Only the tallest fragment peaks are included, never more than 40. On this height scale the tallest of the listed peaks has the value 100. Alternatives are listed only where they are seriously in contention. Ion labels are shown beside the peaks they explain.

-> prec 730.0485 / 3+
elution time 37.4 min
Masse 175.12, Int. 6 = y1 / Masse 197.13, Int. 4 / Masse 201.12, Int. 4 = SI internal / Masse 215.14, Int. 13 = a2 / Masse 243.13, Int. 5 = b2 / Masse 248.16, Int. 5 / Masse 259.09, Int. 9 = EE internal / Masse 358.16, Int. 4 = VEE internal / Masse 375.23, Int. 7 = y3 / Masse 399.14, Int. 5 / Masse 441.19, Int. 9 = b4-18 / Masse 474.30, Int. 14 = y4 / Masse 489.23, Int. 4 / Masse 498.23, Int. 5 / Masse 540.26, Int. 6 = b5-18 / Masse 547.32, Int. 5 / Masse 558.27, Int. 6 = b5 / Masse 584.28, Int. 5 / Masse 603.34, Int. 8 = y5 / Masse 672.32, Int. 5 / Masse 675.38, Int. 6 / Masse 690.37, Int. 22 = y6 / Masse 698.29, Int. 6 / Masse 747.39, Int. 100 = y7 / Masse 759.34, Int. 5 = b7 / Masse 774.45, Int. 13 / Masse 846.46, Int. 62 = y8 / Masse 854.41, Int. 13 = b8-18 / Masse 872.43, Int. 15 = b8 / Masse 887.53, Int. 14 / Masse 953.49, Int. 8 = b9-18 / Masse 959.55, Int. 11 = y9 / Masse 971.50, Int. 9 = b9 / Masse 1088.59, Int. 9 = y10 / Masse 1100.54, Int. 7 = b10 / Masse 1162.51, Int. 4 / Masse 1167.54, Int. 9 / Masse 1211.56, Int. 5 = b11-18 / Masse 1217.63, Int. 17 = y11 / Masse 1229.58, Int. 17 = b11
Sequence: ELTDVSNLVEEIVGSEVSIR (confidence 99%)
Mods: none | Calculated monoisotopic mass: 2187.1271 Da | Precursor mass error: -1.5 ppm | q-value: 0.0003 | Precursor neutral mass: 2187.124 Da | Residues whose order the peaks leave open: E1-L2, T3-V5, S6-N7, S18-I19

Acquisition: Biological source: Arabidopsis thaliana. Cleavage enzyme: trypsin.